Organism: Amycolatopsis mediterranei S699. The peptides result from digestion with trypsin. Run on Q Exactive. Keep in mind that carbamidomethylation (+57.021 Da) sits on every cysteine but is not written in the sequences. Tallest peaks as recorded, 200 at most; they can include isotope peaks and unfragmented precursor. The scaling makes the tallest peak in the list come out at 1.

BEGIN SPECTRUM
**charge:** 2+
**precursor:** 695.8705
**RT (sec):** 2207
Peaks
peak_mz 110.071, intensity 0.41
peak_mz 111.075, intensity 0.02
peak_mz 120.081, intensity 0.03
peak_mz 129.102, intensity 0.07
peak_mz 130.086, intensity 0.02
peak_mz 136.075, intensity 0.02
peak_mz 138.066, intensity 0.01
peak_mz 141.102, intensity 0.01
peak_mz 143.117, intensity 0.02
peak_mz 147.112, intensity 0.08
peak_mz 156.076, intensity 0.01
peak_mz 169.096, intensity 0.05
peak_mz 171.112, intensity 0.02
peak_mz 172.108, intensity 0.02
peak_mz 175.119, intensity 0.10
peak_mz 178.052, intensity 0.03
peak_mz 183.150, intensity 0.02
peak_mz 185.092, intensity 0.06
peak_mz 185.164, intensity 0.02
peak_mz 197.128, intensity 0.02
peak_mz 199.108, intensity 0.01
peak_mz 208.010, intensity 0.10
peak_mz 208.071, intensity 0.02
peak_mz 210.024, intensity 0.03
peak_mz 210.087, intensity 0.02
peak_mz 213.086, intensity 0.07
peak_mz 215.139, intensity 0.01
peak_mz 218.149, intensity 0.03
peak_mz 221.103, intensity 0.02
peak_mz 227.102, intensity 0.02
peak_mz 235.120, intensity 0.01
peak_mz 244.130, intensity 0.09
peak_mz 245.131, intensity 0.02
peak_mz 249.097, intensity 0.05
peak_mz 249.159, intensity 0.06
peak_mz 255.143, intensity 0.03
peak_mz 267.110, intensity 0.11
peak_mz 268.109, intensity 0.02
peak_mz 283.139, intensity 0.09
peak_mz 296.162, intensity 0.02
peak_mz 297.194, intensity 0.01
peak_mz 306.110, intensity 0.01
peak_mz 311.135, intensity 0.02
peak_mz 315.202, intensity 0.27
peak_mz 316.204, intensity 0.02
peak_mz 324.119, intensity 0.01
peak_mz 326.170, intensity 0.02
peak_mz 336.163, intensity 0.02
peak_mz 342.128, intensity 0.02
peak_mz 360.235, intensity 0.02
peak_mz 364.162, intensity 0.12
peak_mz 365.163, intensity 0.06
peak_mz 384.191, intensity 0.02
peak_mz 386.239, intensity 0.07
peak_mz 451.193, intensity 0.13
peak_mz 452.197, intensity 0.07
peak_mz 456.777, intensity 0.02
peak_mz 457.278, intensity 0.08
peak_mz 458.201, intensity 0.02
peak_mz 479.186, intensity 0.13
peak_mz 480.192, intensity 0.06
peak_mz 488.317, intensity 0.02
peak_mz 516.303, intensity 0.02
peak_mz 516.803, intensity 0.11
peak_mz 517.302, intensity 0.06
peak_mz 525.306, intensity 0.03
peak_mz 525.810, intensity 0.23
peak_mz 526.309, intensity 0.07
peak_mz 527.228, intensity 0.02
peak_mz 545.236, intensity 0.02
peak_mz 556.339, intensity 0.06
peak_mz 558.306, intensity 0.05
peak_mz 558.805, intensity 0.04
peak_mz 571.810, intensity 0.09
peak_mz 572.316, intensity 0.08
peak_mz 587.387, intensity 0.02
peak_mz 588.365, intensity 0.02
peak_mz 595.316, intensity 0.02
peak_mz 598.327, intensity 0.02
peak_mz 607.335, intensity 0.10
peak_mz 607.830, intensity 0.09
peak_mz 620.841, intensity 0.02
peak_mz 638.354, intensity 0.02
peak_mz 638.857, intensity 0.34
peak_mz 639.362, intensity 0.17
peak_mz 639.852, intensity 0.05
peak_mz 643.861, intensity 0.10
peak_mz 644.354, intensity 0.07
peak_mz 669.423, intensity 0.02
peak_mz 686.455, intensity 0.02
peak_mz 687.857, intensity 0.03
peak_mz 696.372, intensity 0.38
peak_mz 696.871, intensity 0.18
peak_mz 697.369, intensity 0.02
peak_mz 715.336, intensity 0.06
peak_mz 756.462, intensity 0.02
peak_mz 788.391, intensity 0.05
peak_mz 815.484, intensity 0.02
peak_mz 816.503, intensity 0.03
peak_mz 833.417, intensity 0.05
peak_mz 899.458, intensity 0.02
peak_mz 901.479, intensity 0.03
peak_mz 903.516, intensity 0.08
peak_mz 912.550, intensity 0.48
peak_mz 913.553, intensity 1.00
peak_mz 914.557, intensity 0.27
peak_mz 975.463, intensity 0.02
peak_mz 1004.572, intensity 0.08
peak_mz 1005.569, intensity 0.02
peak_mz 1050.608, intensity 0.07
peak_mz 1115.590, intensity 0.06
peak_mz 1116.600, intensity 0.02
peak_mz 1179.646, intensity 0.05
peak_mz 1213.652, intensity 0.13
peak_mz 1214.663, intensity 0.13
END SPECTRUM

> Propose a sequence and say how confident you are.
DPEHPEVVLTVR, confident

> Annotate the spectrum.
y1 175.12; y4 488.32; y5 587.39; y6 686.46; y8 912.55; y8++ 456.78; y9++ 525.31; y11++ 638.35; b2 213.09; b3 342.13; b4 479.19; y6-NH3 669.42; y9-H2O++ 516.30; b3-H2O 324.12; a2 185.09; a4 451.19; internal PEV 326.17; internal PEH 364.16; H immonium 110.07; H immonium M+1 111.08; internal PEH M+1 365.16; a4 M+1 452.20; b4 M+1 480.19

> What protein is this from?
DNA-binding response regulator MtrA (RAM_41070, A0A9R0P5H1), residues 205 to 216.